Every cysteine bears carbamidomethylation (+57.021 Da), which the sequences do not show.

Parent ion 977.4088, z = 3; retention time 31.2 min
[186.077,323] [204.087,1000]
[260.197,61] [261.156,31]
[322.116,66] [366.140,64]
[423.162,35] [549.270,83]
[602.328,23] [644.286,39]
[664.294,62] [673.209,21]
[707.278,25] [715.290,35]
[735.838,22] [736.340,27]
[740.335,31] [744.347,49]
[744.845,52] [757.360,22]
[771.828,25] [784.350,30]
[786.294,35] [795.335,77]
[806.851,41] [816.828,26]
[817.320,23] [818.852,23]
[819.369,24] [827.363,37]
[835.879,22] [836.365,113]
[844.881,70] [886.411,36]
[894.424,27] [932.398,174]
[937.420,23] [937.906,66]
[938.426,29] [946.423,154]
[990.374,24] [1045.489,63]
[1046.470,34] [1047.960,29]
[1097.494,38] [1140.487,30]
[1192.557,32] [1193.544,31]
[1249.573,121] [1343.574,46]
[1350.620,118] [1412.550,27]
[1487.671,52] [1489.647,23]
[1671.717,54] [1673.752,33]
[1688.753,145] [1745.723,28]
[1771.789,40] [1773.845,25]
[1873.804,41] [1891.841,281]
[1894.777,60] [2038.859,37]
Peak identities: 260.20 y2 +IK, 549.27 y4 +CE, 664.29 y5 +D, 795.34 y6 +M, 932.40 y7 +H, 1045.49 y8 +L, 1192.56 y9 +F, 1249.57 y10 +G, 1350.62 y11 +T, 1487.67 y12 +H, 744.35 y12++, 644.29 b6, 757.36 b7 +L, 894.42 b8 +H, 1140.49 b10 +MD, 715.29 b12++ +CE, 771.83 b13++ +I, 735.84 y12-NH3++, 322.12 b3-NH3, 423.16 b4-NH3, 740.34 b7-NH3, 1412.55 b12-NH3, 186.08 HexNAc-H2O oxonium, 204.09 HexNAc oxonium, 366.14 HexHexNAc oxonium, 844.88 Y0++, 946.42 Y1++, 1047.96 Y2++, 1688.75 Y0, 1891.84 Y1, 736.34 y12-NH3++ 13C, 744.85 y12++ 13C
Candidate peptides:
  SNHTGFLHMDCEIK plus an N-glycan near 1241 Da; its composition is open, very likely, 90%

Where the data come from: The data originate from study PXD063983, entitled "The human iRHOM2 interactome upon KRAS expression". The sample analysed here came from Homo sapiens. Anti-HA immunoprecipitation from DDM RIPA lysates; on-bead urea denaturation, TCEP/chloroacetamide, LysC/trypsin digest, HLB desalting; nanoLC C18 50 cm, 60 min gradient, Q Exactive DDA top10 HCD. Sample details: material: cells (anti-HA immunoprecipitate); genotype: HA-iRhom2 wild type; treatment: KRAS G12V expression; medium: DMEM high glucose with 10% FBS; extract: anti-HA pull-down, on-bead tryptic digest. The digesting enzyme was trypsin. Fragmentation: HCD; instrument: Q Exactive.